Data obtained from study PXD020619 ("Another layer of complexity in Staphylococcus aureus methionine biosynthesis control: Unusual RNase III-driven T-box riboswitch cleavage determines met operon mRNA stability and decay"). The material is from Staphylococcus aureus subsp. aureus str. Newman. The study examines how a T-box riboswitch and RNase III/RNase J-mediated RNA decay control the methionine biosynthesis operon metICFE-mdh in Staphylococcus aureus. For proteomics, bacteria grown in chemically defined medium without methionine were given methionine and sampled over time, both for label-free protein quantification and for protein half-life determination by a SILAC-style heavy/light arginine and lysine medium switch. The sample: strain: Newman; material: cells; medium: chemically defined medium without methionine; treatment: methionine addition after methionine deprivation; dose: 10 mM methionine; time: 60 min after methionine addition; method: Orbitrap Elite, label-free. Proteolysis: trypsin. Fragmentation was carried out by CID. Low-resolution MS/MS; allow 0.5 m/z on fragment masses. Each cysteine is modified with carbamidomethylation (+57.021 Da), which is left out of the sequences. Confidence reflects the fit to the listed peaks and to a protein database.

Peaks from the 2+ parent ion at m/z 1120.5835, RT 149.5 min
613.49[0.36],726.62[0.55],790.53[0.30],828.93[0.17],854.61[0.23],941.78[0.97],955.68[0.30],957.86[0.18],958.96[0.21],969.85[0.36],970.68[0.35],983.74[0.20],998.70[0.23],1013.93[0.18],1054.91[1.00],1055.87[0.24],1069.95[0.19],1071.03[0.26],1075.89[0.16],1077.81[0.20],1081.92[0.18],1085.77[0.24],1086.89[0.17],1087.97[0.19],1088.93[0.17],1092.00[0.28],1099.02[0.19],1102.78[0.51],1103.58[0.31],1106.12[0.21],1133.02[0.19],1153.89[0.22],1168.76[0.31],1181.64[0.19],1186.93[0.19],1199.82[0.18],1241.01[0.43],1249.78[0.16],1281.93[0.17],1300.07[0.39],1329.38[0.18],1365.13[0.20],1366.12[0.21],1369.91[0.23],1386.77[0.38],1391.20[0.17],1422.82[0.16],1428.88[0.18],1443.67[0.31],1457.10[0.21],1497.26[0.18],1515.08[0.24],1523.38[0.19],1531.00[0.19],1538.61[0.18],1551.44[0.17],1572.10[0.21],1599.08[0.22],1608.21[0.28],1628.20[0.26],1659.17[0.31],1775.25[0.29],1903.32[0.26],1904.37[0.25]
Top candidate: NVIAALSDSESVLSQLFQYR, confident, 99%
PTMs: none; Mass error: +1.8 ppm; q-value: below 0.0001; From protein: Gluconeogenesis factor (NWMN_0734, A0A0H3KBJ9); Location: 59-78; Measured neutral mass: 2239.152 Da; Order taken from the database: N1-I3, A4-L6, S9-E10, S14-Q15, Y19-R20
Fragment matches: 613.49 y(4), 726.62 y(5), 854.61 y(6) or b(9)-NH3, 941.78 y(7), 957.86 y(17)(2+), 983.74 b(10)-NH3, 1054.91 y(8), 1055.87 y(8) 13C, 1087.97 b(11), 1153.89 y(9), 1186.93 b(12), 1241.01 y(10), 1281.93 b(13)-H2O, 1300.07 b(13), 1369.91 y(11) or b(14)-NH3, 1457.10 y(12), 1515.08 b(15), 1572.10 y(13), 1628.20 b(16), 1659.17 y(14), 1775.25 b(17), 1903.32 b(18), 1904.37 b(18) 13C